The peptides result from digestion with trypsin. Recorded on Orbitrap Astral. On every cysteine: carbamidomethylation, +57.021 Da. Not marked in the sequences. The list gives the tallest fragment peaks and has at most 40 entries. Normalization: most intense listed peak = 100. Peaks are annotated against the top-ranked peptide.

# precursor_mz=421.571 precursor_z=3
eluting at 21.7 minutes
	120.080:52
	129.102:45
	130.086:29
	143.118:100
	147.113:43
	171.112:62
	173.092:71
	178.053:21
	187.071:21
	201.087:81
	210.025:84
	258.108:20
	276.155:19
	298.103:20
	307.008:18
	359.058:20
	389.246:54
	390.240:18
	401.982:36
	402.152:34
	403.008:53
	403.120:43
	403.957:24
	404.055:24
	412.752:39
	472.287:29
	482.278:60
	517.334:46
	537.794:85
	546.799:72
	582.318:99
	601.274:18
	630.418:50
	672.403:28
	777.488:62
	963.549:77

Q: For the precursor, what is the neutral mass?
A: 1261.691 Da, found by subtracting 1.00728 from the m/z and multiplying the difference by 3.

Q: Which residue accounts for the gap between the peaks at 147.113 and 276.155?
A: Gap of 129.042 observed, consistent with residue mass 129.043 for glutamate (E).

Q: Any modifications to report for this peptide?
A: The answer is no.

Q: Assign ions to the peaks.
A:
* 147.11 = y1 +K
* 276.16 = y2 +E
* 517.33 = y4 +KI
* 630.42 = y5 +L
* 777.49 = y6 +F
* 963.55 = y8 +GE
* 482.28 = y8++
* 546.80 = y9++ +E
* 582.32 = y10++ +A
* 171.11 = b2 +VA
* 129.10 = y1-H2O
* 130.09 = y1-NH3
* 537.79 = y9-H2O++
* 143.12 = a2
* 173.09 = internal AE-CO
* 187.07 = internal EG
* 201.09 = internal AE
* 258.11 = internal AEG
* 120.08 = immonium F

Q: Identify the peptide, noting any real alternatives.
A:
#1 VAEGEFLKIEK	99%

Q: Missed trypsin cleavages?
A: Cleavage did not occur after K8; the total is 1.

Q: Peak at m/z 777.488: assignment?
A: m/z 777.488, ion y6, the last 6 residues (FLKIEK), charge 1+.